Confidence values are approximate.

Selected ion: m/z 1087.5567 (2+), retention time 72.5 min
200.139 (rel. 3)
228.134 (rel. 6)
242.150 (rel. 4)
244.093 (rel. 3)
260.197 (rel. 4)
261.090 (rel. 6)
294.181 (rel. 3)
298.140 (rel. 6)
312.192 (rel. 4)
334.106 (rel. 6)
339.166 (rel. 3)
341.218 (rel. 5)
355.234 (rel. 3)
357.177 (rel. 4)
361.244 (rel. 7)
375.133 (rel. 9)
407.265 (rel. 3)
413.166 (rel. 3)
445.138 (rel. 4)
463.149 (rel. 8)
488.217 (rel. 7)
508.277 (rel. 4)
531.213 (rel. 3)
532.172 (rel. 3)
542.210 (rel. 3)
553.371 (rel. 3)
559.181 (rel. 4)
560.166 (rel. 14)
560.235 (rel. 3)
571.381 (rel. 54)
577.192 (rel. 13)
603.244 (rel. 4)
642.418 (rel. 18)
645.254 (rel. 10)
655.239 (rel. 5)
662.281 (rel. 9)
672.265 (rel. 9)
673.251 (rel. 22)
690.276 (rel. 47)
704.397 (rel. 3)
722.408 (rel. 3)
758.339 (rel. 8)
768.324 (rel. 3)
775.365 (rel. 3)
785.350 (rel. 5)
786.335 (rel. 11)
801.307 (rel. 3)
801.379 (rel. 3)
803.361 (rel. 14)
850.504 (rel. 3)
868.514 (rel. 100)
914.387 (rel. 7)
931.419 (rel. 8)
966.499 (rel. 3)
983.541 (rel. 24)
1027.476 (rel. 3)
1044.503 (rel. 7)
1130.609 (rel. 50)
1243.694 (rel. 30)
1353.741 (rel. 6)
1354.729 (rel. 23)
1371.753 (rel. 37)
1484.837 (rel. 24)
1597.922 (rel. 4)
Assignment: SDMENLIQIFDPEAPLTIK, firm
Formula: C97H156N22O32S
Theoretical neutral mass: 2173.0977 Da
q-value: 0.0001
Measured neutral mass: 2173.099 Da
Order taken from the database: S1-M3, P12-E13, P15-L16, I18-K19
Annotation: 260.197 y2, 361.244 y3, 571.381 y5, 642.418 y6, 868.514 y8, 983.541 y9, 1130.609 y10, 1243.694 y11, 1371.753 y12, 1484.837 y13, 1597.922 y14, 334.106 b3, 463.149 b4, 577.192 b5, 690.276 b6, 803.361 b7, 931.419 b8, 1044.503 b9, 553.371 y5-H2O, 850.504 y8-H2O, 1353.741 y12-H2O, 1354.729 y12-NH3, 445.138 b4-H2O, 559.181 b5-H2O, 560.166 b5-NH3, 672.265 b6-H2O, 673.251 b6-NH3, 785.350 b7-H2O, 786.335 b7-NH3, 914.387 b8-NH3, 1027.476 b9-NH3, 662.281 a6, 775.365 a7, 200.139 NL-CO internal, 228.134 NL internal, 242.150 IQ internal, 244.093 EN internal, 261.090 ME internal, 294.181 PLT-H2O internal, 298.140 PEA internal, 312.192 PLT internal, 339.166 ENL-H2O internal, 341.218 NLI internal, 355.234 LIQ internal, 357.177 ENL internal, 375.133 MEN internal, 413.166 DPEA internal, 488.217 MENL internal, 508.277 PEAPL internal

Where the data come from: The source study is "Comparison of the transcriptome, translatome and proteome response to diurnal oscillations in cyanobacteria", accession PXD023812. The sample was prepared from Synechocystis sp. PCC 6803 substr. GT-I. Conditions of this sample: strain: PCC 6803 substrain GT-I; material: cells; medium: BG-11; setting: turbidostat photobioreactor, artificial day-night light regime, 7% CO2. Peptides were produced with trypsin as the protease. Spectra were acquired by HCD fragmentation; the instrument was Q Exactive HF.